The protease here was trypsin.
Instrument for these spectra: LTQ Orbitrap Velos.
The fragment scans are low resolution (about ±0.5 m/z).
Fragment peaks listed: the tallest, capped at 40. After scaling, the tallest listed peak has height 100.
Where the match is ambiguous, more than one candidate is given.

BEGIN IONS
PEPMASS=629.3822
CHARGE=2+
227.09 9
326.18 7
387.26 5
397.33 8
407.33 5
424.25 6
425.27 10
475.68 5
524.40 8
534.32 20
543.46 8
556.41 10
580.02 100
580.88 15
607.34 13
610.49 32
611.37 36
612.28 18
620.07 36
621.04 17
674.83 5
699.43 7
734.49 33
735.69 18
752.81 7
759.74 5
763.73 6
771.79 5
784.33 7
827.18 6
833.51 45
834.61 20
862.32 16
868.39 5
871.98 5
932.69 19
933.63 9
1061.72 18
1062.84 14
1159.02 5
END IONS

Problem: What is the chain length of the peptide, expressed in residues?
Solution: Length: 11 residues.

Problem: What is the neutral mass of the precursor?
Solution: By the relation M = (m/z − 1.00728) × 2, M is 1256.750 Da.

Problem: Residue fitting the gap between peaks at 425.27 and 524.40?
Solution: Gap: 99.13 | Match: valine (V) | Residue mass: 99.07

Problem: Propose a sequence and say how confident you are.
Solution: VPEVVTVFLVR (near certain)

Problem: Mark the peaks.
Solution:
mz,ion
326.18,b3+
387.26,y3+
397.33,a4+
407.33,b4-H2O+
425.27,b4+
524.40,b5+
534.32,y4+
580.02,y10++
607.34,b6-H2O+
620.07,parent-H2O++
734.49,y6+
735.69,y6+ M+1
833.51,y7+
834.61,y7+ M+1
932.69,y8+
933.63,y8+ M+1
1061.72,y9+
1062.84,y9+ M+1